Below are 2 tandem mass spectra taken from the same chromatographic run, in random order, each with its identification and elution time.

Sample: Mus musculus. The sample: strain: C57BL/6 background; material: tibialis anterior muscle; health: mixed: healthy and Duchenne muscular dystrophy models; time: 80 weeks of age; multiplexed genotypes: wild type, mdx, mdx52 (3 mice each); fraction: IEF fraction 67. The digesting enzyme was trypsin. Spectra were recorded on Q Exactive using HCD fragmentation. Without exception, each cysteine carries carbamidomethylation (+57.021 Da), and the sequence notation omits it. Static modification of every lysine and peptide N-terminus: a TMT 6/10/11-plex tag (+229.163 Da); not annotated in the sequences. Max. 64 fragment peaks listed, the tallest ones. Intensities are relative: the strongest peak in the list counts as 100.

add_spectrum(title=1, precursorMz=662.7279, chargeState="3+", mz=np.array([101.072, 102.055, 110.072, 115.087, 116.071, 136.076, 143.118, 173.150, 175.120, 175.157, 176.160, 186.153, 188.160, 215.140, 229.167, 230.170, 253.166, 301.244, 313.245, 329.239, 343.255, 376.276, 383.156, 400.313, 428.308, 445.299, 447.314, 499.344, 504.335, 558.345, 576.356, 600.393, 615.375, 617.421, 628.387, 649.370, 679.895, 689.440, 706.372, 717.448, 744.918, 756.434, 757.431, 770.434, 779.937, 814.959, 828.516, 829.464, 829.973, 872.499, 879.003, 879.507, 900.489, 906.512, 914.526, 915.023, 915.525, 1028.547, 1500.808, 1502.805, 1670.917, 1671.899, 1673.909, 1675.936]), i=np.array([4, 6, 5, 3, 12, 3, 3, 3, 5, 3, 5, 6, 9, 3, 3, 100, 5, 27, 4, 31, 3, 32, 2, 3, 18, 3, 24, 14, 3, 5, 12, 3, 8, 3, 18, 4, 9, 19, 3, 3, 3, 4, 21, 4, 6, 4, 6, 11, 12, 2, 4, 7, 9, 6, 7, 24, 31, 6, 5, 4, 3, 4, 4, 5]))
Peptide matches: {"VVAEEE[Methyl]QLRLEAK": "90%"}
Fragment matches: 230.170 whole tag, 376.276 y1+, 329.239 b1+, 301.244 a1+, 447.314 y2+, 757.431 b5+, 689.440 y4+, 628.387 b4+, 428.308 b2+, 499.344 b3+, 829.973 y12++ isotope, 576.356 y3+, 829.464 y12++, 900.489 b6+, 679.895 y9++, 615.375 y8++, 1028.547 b7+, 828.516 y5-NH3+, 102.055 immonium E, 779.937 y11++, 558.345 y3-H2O+, 101.072 immonium Q, 649.370 b9++, 770.434 b11++, 600.393 a4+, 400.313 a2+, 872.499 a6+
RT: 42.6 min

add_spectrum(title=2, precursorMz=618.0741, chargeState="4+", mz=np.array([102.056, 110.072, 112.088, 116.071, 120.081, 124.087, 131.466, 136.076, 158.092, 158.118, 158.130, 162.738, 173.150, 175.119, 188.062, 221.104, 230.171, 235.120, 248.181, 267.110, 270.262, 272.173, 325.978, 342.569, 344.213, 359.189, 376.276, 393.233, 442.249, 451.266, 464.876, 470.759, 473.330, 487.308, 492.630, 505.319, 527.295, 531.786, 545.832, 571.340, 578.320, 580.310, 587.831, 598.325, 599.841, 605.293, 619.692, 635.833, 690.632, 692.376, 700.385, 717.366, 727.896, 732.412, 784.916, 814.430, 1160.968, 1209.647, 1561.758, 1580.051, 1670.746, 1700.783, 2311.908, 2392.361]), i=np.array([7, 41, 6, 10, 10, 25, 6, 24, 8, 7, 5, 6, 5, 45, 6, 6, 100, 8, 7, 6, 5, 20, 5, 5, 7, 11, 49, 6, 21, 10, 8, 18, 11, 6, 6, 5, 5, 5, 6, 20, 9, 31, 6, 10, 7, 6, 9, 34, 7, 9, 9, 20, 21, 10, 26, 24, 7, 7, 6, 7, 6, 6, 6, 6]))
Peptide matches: {"NLNEQ[Deamidated]GLRDIANSPHELYR": "95%"}
Fragment matches: 230.171 whole tag, 175.119 y1+, 110.072 immonium H, 635.833 b9++, 580.310 y4+, 784.916 b12++, 136.076 immonium Y, 814.430 y6+, 727.896 b11++, 571.340 b3+, 717.366 y5+, 359.189 y5++, 451.266 y3+, 692.376 b10++, 700.385 b4+, 578.320 b8++, 158.092 y1-NH3+, 235.120 internal PH, 102.056 immonium E, 344.213 b1+, 112.088 immonium R-NH3, 267.110 internal HE
RT: 40.0 min